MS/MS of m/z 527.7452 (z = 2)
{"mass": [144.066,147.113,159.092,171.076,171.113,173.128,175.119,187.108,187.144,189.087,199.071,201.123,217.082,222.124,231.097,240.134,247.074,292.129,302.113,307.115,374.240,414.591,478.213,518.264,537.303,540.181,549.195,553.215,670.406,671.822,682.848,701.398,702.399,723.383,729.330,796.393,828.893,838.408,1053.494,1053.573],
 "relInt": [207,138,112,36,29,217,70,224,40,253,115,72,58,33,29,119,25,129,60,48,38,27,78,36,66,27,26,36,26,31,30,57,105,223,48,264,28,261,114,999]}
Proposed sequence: DTDWYQVK
Assignment confidence: 99%
Mass error: -0.8 ppm
Matched intensity: 28%
Bonds covered: 5 of 7
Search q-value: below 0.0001
Protein match: Hdc homolog, cell cycle regulator (Heca, Q3V1N5)
Location: 189-196
Taxon: Mus musculus
Residues the ladder does not order: D1-T2, Q6-V7
Ions assigned:
147.113	y1
374.240	y3
537.303	y4
723.383	y5
838.408	y6
217.082	b2
199.071	b2-H2O
189.087	a2
159.092	imm. W

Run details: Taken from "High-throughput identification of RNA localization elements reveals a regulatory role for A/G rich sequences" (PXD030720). Material from Mus musculus was analysed. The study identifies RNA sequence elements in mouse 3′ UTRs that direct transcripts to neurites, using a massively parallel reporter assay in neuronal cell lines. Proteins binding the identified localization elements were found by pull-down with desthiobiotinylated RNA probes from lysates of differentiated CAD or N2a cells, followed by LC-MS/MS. Experimental condition: material: RNA pull-down eluate from differentiated neuronal cell lysate; extract: desthiobiotinylated RNA affinity purification. The digesting enzyme was trypsin. Data acquired on Q Exactive HF. Fragment m/z values are singly charged equivalents where a charge could be assigned, and as recorded otherwise.